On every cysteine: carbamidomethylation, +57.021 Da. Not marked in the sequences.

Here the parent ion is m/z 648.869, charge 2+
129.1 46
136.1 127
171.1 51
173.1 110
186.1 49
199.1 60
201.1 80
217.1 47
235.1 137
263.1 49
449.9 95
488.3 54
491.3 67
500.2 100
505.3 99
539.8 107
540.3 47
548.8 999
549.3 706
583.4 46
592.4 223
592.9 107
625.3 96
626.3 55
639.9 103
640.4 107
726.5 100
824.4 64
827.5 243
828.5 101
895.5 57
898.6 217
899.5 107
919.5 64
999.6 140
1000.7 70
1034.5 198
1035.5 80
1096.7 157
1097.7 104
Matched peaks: 173.1 (a2+), 201.1 (b2+), 449.9 (y8++), 488.3 (y4+), 491.3 (y9-H2O++), 500.2 (y9++), 548.8 (y10++), 583.4 (y11-H2O++), 592.4 (y11++), 625.3 (y5+), 639.9 (precursor-H2O++), 726.5 (y6+), 827.5 (y7+), 828.5 (y7+ isotope), 898.6 (y8+), 899.5 (y8+ isotope), 999.6 (y9+), 1000.7 (y9+ isotope), 1096.7 (y10+), 1097.7 (y10+ isotope)
Top hit: LSPTATTHLISR
Assignment confidence: 99%
Monoisotopic mass: 1295.7197 Da; Bonds covered: 8 of 11; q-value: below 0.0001; Protein: Polyprenyl synthetase (Nmar_0312, A9A424); Location: 125-136

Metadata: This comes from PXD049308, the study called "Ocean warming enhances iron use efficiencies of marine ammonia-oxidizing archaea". Source organism: Nitrosopumilus maritimus SCM1. Sample conditions: strain: SCM1; material: whole cells; medium: trace metal clean medium with 1 mM ammonia. Digestion: trypsin. What were the spectra measured on? Orbitrap Fusion. Fragment masses are of low resolution, good to about 0.5 m/z.